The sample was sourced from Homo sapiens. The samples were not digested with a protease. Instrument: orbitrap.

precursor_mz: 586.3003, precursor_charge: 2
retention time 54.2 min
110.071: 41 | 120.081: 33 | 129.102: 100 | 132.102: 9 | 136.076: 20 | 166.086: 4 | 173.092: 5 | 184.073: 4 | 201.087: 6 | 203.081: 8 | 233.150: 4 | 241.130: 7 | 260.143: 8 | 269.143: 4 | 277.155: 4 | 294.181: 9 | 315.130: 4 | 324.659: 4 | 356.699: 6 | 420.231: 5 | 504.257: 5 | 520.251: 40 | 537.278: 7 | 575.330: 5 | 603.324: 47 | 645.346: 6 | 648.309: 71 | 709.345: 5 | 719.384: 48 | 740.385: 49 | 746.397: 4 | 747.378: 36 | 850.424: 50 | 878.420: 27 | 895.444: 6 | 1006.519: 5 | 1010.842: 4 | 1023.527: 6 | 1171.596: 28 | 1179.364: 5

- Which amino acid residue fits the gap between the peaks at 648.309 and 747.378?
  The gap equals 99.069 and corresponds to valine (V), which has a residue mass of 99.068.

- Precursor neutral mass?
  It is 1170.586 Da, since (m/z − 1.00728) × 2 gives that value.

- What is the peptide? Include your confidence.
  TRFDQVMKF [secure, 99%]

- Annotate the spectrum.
  b5	648.309
a7	850.424
a6	719.384
b4	520.251
b6	747.378
imm(F)	120.081
parent	1171.596
b7	878.420
y2	294.181
b2-NH3	241.130
b8	1006.519
y1	166.086
y2-NH3	277.155
b5^2+	324.659

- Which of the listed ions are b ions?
  b4, b5, b6, b7 and b8.